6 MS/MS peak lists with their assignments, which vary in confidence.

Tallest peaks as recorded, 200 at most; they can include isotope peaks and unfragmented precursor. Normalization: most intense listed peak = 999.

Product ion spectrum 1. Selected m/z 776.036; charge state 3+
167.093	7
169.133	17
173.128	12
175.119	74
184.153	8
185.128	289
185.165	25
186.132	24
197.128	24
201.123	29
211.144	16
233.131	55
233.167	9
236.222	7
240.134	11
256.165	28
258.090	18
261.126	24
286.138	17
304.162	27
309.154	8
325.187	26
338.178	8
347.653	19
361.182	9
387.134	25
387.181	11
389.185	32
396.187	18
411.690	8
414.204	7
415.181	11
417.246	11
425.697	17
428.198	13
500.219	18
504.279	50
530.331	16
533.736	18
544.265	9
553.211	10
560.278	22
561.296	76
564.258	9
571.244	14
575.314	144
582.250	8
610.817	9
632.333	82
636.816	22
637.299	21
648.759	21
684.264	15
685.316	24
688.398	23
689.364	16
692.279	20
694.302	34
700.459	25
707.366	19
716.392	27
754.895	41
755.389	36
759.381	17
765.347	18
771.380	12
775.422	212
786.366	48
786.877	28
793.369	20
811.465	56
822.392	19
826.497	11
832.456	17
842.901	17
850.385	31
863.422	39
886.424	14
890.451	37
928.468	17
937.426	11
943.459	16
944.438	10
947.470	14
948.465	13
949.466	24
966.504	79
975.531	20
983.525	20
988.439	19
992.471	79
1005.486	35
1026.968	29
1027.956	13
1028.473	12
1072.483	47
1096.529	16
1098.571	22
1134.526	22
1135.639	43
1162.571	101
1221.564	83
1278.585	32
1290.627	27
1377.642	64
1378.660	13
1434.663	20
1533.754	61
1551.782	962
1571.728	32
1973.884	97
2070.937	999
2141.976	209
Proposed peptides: unidentified

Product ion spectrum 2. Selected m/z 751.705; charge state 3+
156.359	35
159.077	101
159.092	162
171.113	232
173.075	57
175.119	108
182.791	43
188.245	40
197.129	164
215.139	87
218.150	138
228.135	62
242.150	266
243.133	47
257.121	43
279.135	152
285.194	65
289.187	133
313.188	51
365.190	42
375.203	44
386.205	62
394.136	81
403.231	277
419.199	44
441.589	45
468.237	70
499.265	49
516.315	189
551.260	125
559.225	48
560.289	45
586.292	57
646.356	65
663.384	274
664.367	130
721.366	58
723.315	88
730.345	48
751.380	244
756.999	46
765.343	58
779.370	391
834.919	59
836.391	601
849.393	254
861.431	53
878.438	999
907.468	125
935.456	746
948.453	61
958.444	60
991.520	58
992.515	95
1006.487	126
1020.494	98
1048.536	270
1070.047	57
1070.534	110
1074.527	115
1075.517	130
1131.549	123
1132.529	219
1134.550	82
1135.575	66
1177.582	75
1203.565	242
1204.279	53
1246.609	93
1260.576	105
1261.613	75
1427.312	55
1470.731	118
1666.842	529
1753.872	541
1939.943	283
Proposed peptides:
1. FFHKLMRDEGLVGSDEPFK with an M+1 precursor [55%]
Peaks accounted for: 560.289 -> b4+, 751.380 -> prec+++, 779.370 -> y7+, 878.438 -> y8+, 991.520 -> y9+, 992.515 -> y9+ isotope, 1048.536 -> y10+, 1177.582 -> y11+, 1261.613 -> b10+, 1939.943 -> y17-H2O+

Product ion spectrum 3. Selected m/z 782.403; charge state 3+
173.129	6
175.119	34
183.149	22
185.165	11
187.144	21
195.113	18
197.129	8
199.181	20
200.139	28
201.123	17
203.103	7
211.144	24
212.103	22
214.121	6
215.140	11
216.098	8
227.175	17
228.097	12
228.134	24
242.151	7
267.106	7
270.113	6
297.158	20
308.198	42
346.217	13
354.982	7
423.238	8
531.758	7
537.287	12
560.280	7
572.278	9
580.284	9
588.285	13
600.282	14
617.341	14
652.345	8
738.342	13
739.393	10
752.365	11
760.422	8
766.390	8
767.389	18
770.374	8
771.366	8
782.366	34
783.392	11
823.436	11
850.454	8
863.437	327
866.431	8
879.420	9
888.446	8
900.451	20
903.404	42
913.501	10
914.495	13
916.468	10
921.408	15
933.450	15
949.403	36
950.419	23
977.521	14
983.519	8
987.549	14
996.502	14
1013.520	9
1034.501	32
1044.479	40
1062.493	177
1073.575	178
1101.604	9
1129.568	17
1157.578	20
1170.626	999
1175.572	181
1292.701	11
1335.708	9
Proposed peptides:
1. EYLGHS(fo)SFLLPPLPNTQFTR [15%]
2. EYLGHSS(fo)FLLPPLPNTQFTR [15%]
The site of the modification is ambiguous.
Peaks accounted for (top candidate): 175.119 -> y1+, 183.149 -> internal LP-CO, 195.113 -> internal PP, 199.181 -> internal LL-CO, 211.144 -> internal LP, 212.103 -> internal PN, 216.098 -> internal NT, 227.175 -> internal LL, 308.198 -> internal LPP, 423.238 -> y3+, 537.287 -> y9++, 588.285 -> b10++, 600.282 -> b5+, 652.345 -> y5+, 739.393 -> y19+++, 766.390 -> y6+, 863.437 -> y7+, 921.408 -> a8+, 949.403 -> b8+, 1034.501 -> a9+, 1044.479 -> b9-H2O+, 1062.493 -> b9+, 1073.575 -> y9+, 1170.626 -> y10+, 1175.572 -> b10+

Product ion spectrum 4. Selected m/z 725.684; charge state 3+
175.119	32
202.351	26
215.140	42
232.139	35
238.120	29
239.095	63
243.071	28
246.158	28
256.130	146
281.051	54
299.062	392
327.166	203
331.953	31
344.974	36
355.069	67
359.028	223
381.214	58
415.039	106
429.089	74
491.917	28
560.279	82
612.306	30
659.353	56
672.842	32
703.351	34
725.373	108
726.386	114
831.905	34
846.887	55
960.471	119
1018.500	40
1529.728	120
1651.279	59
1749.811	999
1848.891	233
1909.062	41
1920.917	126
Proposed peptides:
1. (ac)-VNAVGYGESRPVADNATAEGR [35%]
Peaks accounted for: 175.119 -> y1+, 232.139 -> y2+, 238.120 -> b2-H2O+, 256.130 -> b2+, 327.166 -> b3+, 703.351 -> b7+, 846.887 -> y16++, 960.471 -> y19++, 1529.728 -> y15+, 1749.811 -> y17+, 1848.891 -> y18+

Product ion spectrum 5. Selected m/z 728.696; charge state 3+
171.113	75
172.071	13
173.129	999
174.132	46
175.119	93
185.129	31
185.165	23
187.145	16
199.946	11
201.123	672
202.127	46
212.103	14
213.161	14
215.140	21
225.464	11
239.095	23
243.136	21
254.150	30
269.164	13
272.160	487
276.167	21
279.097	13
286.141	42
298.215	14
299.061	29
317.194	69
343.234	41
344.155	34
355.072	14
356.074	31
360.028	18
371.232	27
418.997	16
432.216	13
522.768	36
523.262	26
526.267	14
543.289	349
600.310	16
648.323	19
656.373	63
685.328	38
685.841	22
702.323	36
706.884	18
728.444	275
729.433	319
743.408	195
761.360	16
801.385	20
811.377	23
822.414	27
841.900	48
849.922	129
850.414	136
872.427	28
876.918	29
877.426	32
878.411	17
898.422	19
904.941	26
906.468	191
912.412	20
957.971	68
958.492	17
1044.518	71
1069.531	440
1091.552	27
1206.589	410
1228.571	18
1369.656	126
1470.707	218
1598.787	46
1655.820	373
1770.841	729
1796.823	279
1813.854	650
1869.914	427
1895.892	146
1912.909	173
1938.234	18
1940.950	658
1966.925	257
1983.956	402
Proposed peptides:
1. SLAVDGK(carb)TYHYYSLPEAAR [90%]
Explained intensity: 63%
Bonds covered: 14 of 18
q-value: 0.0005
Peaks accounted for: 171.113 -> internal AV, 173.129 -> a2+, 174.132 -> a2+ isotope, 175.119 -> y1+, 185.129 -> internal LA, 201.123 -> b2+, 202.127 -> b2+ isotope, 254.150 -> b3-H2O+, 272.160 -> b3+, 286.141 -> internal AVD, 317.194 -> y3+, 343.234 -> a4+, 344.155 -> internal DGK(carb), 371.232 -> b4+, 526.267 -> y5-NH3+, 543.289 -> y5+, 656.373 -> y6+, 685.328 -> y11++, 743.408 -> y7+, 849.922 -> y14++, 898.422 -> y15-H2O++, 906.468 -> y8+, 1069.531 -> y9+, 1206.589 -> y10+, 1369.656 -> y11+, 1470.707 -> y12+, 1796.823 -> y15-NH3+, 1813.854 -> y15+, 1895.892 -> y16-NH3+, 1912.909 -> y16+, 1966.925 -> y17-NH3+, 1983.956 -> y17+

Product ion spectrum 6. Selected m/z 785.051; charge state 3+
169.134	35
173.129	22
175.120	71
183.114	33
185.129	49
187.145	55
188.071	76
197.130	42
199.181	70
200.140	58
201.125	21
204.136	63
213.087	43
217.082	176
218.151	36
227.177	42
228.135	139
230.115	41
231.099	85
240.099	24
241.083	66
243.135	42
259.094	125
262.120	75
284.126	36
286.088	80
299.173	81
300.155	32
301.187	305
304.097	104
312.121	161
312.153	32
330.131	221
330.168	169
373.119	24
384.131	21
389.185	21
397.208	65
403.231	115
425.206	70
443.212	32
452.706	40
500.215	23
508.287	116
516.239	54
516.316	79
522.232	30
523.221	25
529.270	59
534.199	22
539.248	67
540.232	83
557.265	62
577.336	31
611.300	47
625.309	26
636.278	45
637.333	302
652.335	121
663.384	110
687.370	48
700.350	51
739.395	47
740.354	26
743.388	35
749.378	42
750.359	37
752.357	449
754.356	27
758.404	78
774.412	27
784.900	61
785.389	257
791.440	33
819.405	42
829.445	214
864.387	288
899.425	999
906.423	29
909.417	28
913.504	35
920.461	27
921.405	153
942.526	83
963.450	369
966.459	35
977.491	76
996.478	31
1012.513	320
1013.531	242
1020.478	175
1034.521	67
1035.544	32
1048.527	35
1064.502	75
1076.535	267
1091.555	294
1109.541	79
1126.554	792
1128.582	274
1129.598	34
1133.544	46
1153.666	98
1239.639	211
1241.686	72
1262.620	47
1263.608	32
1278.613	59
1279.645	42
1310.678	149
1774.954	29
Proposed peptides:
1. FFHKLM(ox)RDEGLVGSD(cam)EPFR [20%]
2. FFHKLM(ox)RDEGLVGSDE(cam)PFR [15%]
The site of the modification is ambiguous.
Peaks accounted for (top candidate): 175.120 -> y1+, 864.387 -> y7+, 963.450 -> y8+, 1076.535 -> y9+, 1091.555 -> b8+, 1133.544 -> y10+, 1262.620 -> y11+

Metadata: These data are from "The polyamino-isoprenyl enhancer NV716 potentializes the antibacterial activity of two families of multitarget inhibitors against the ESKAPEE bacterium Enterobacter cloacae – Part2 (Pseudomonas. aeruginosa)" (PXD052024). The sample was sourced from Pseudomonas aeruginosa BWHPSA046. Proteins were cut into peptides with trypsin. Instrument | Q Exactive Plus. Fragment m/z values are singly charged equivalents where a charge could be assigned, and as recorded otherwise.